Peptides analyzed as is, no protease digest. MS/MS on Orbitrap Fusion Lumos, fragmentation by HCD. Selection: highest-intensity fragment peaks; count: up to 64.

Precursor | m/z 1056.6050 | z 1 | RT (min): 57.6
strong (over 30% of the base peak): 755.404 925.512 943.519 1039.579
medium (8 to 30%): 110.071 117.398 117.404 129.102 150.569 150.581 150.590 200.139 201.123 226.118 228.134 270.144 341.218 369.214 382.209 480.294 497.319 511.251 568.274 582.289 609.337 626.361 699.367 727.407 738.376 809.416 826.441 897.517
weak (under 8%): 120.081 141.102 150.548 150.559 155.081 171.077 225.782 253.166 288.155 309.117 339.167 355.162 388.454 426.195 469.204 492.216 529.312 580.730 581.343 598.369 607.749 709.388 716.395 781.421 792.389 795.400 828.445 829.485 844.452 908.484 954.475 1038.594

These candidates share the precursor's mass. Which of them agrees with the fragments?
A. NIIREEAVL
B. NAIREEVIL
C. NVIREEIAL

The answer is NIIREEAVL, option A. Number of matched b and y ions: 9 for A, 1 for B and 1 for C.

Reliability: 99%
Peak identities:
  200.139 a2
  228.134 b2
  341.218 b3
  480.294 b4-NH3
  497.319 b4
  598.369 a5
  609.337 b5-NH3
  626.361 b5
  699.367 y6-NH3
  716.395 y6
  727.407 a6
  738.376 b6-NH3
  755.404 b6
  809.416 b7-NH3
  826.441 b7
  829.485 y7
  897.517 a8
  908.484 b8-NH3
  925.512 b8
  1038.594 precursor-H2O
  1039.579 precursor-NH3